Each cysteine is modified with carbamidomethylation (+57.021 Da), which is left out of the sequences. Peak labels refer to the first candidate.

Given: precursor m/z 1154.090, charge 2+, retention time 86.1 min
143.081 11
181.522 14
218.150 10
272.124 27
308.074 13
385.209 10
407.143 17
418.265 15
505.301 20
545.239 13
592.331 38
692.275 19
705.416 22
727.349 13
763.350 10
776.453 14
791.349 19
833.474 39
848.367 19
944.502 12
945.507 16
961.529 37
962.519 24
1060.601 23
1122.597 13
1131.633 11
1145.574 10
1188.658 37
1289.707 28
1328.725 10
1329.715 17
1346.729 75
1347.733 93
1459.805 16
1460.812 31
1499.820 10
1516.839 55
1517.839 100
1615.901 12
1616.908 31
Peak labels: b2 143.08; y2 218.15; b3 272.12; int(CM[+15.9949]) 308.07; b4 385.21; int(CM[+15.9949]V) 407.14; y4 418.27; y5 505.30; b5 545.24; y6 592.33; b6 692.28; y7 705.42; b7-CH4SO 727.35; a7 763.35; y8 776.45; b7 791.35; y9 833.47; b8 848.37; y10-NH3 944.50; y10 961.53; y11 1060.60; y12 1131.63; precursor-NH3^2 1145.57; y13 1188.66; y14 1289.71; y15-H2O 1328.73; y15 1346.73; y15 13C 1347.73; y16 1459.81; y17-NH3 1499.82; y17 1516.84; y17 13C 1517.84; y18 1615.90
Sequences that fit:
#1 AAELCM[+15.9949]VGLGTGAVQGALSSSLAK: very high
Modified residues: oxidation on M6
Formula: C96H167N27O34S2
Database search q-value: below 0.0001
Protein: Protein RETICULATA-RELATED 1, chloroplastic (KIW84_056920, A0A9D5ALS9)
Protein positions: 348-371
Organism: Pisum sativum
Order taken from the database: S21-L22, A23-K24

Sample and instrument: The origin of the sample is Lathyrus oleraceus. The sample: material: chloroplast membrane fraction; extract: sucrose gradient membrane fraction, in-gel tryptic digest. For digestion, trypsin was used. Acquisition was done on Orbitrap Eclipse.